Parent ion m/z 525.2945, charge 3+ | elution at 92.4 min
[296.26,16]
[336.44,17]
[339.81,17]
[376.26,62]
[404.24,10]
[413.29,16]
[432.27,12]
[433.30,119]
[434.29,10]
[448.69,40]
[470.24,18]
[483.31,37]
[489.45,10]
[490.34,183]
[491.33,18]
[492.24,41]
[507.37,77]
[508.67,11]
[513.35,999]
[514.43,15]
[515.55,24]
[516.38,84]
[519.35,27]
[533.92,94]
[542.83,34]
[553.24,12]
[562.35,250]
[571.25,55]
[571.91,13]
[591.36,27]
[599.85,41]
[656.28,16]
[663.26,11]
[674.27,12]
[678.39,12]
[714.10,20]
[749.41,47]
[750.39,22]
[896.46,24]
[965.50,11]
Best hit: (tmt)-MSSTIFSTGGK(tmt)
Probability: 99%
Could also be: none
PTMs: a TMT 6/10/11-plex tag on the N-terminus and a TMT 6/10/11-plex tag on K11 | Chemical formula: C63[13C]8H118N14[15N]2O21S | Monoisotopic mass: 1572.8587 Da | Precursor mass error: +1.9 ppm | Intensity explained: 48% | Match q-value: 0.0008 | Taxon: Homo sapiens | Neutral mass: 1572.862 Da
Labelled peaks: 376.26 y1; 433.30 y2; 434.29 y2 iso1; 448.69 b6++; 483.31 b7-H2O++; 490.34 y3; 491.33 y3 iso1; 492.24 b7++; 507.37 a3; 519.35 precursor-H2O+++; 533.92 b8-H2O++; 542.83 b8++; 562.35 b9-H2O++; 571.25 b9++; 591.36 y4; 599.85 b10++; 678.39 y5; 749.41 b5; 750.39 b5 iso1; 896.46 b6

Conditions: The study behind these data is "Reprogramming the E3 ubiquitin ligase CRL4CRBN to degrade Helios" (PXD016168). The origin of the sample is Homo sapiens. Sample details: run type: fraction series; strain: Jurkat; material: cells; health: T-cell acute lymphoblastic leukemia cell line; time: 4 hours; tmt channels: vehicle (DMSO) x3, ALV1 1 µM, ALV2 1 µM; fraction: 5. Protease for the digest: trypsin. These are CID spectra acquired on Orbitrap Fusion Lumos. Low-resolution MS/MS; allow 0.5 m/z on fragment masses.